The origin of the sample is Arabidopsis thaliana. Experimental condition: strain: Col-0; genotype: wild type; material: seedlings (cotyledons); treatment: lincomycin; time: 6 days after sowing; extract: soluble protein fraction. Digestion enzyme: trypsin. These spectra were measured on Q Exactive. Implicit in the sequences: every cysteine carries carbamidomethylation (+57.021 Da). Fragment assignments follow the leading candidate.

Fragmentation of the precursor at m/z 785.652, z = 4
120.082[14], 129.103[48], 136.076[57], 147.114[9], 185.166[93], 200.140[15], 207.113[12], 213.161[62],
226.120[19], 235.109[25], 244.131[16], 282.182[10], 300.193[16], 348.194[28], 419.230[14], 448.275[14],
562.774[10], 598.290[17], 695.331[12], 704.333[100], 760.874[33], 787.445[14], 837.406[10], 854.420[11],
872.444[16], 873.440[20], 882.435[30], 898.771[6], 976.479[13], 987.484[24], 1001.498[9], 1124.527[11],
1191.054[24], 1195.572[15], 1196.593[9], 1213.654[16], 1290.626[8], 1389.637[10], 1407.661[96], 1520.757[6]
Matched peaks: y1 +K 147.114 | y4 +SLT 448.275 | y8 872.444 | y9 +D 987.484 | y10 +H 1124.527 | y10^2 562.774 | y11 +A 1195.572 | y11^2 598.290 | y13 +PD 1407.661 | y13^2 704.333 | y14^2 +I 760.874 | y17^2 +GSV 882.435 | y23^2 1191.054 | y25^2 +AK 1290.626 | y28^3 +SFI 976.479 | b2 +VL 213.161 | b3 +S 300.193 | b12 1213.654 | b15 +YGS 1520.757 | y1-H2O 129.103 | y13-H2O 1389.637 | y13-H2O^2 695.331 | y17-H2O^2 873.440 | b3-H2O 282.182 | a2 185.166 | int. AK 200.140 | int. SF-CO 207.113 | int. GSV-H2O 226.120 | int. SF 235.109 | int. GSV 244.131 | int. LSF 348.194 | int. SFIA 419.230 | imm F 120.082 | imm Y 136.076
Match: VLSFIAKPDNAGYGSVIPDAHDAESHSLTK, probability 99%
PTMs: none
Theoretical neutral mass: 3138.5622 Da
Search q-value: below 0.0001
Precursor neutral mass: 3138.579 Da
Order not shown by the fragments: V1-L2, F4-I5, A6-K7, P8-G12, G14-S15, P18-D19, A23-H26, S27-T29